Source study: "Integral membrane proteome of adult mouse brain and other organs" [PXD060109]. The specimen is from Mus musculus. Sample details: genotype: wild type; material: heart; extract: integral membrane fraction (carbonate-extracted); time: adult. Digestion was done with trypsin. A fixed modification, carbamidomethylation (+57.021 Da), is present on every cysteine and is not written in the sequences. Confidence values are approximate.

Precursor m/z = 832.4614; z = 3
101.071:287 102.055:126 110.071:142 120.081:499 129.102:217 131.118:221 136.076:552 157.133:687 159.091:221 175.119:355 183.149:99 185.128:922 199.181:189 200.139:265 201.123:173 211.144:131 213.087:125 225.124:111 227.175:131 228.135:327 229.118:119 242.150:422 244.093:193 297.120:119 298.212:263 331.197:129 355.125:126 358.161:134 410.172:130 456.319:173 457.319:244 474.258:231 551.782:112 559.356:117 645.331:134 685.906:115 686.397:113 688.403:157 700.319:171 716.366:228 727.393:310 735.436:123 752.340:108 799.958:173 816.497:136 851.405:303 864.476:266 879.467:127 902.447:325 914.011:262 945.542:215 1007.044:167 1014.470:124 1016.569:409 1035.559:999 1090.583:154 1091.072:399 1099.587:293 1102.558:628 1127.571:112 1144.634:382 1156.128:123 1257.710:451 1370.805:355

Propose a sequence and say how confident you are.
* ALLQGGEVEEVILQAEKELSLAR (near certain)

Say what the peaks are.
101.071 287 immonium Q
102.055 126 immonium E
110.071 142 n/a
120.081 499 n/a
129.102 217 n/a
131.118 221 n/a
136.076 552 n/a
157.133 687 a2
159.091 221 n/a
175.119 355 y1
183.149 99 n/a
185.128 922 b2
199.181 189 internal LL-CO
200.139 265 n/a
201.123 173 internal LS
211.144 131 n/a
213.087 125 n/a
225.124 111 n/a
227.175 131 internal LL
228.135 327 n/a
229.118 119 internal EV
242.150 422 internal LQ
244.093 193 internal GGE
297.120 119 n/a
298.212 263 b3
331.197 129 n/a
355.125 126 n/a
358.161 134 internal EVE
410.172 130 n/a
456.319 173 n/a
457.319 244 n/a
474.258 231 n/a
551.782 112 n/a
559.356 117 y5
645.331 134 n/a
685.906 115 y12^2+
686.397 113 n/a
688.403 157 y6
700.319 171 n/a
716.366 228 n/a
727.393 310 n/a
735.436 123 y13^2+
752.340 108 n/a
799.958 173 y14^2+
816.497 136 y7
851.405 303 n/a
864.476 266 y15^2+
879.467 127 b9-H2O
902.447 325 n/a
914.011 262 y16^2+
945.542 215 y8
1007.044 167 y18^2+
1014.470 124 n/a
1016.569 409 y9
1035.559 999 y19^2+
1090.583 154 y20-H2O^2+
1091.072 399 y20-NH3^2+
1099.587 293 y20^2+
1102.558 628 n/a
1127.571 112 n/a
1144.634 382 y10
1156.128 123 y21^2+
1257.710 451 y11
1370.805 355 y12

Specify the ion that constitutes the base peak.
Peak m/z 1035.559 -> y19^2+: the last 19 residues (GGEVEEVILQAEKELSLAR), charge 2+.

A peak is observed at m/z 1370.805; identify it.
m/z: 1370.805 | Ion: y12 | Description: the last 12 residues (ILQAEKELSLAR), charge 1+

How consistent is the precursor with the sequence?
Calc. m/z 832.4620, error -0.8 ppm.

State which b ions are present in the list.
b2 and b3.